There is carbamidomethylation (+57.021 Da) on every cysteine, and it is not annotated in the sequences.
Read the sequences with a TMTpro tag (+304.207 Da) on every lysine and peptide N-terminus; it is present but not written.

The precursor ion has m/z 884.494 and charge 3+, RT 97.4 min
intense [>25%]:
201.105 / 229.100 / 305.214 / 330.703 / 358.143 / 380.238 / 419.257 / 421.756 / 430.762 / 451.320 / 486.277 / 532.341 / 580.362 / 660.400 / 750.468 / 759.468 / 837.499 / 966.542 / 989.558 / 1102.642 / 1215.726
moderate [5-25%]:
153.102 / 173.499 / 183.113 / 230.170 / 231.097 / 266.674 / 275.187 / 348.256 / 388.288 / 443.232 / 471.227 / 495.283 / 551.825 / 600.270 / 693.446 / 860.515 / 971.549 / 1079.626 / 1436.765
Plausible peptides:
1) NLQVTELLPMEIESGLEK (prob. 0.90)
Chemical formula: C105[13C]14H201N23[15N]4O37S | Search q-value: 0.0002 | Species: Rattus norvegicus | Precursor neutral mass: 2650.460 Da | Residues the ladder does not order: P9-E11
Matched peaks: 201.11 internal-PM-CO | 229.10 internal-PM | 231.10 internal-TE | 305.21 cleaved tag | 358.14 internal-PME | 419.26 b1 | 451.32 y1 | 471.23 internal-LPME | 532.34 b2 | 580.36 y2 | 600.27 internal-PMEIE | 660.40 b3 | 693.45 y3 | 750.47 y4 | 759.47 b4 | 837.50 y5 | 860.52 b5 | 966.54 y6 | 971.55 b6-H2O | 989.56 b6 | 1079.63 y7 | 1102.64 b7 | 1215.73 b8 | 1436.77 y10

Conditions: The sample was obtained from Rattus norvegicus. Sample conditions: material: whole brain. Enzymatic digestion was performed using trypsin. Instrument and fragmentation method: Orbitrap Fusion, HCD.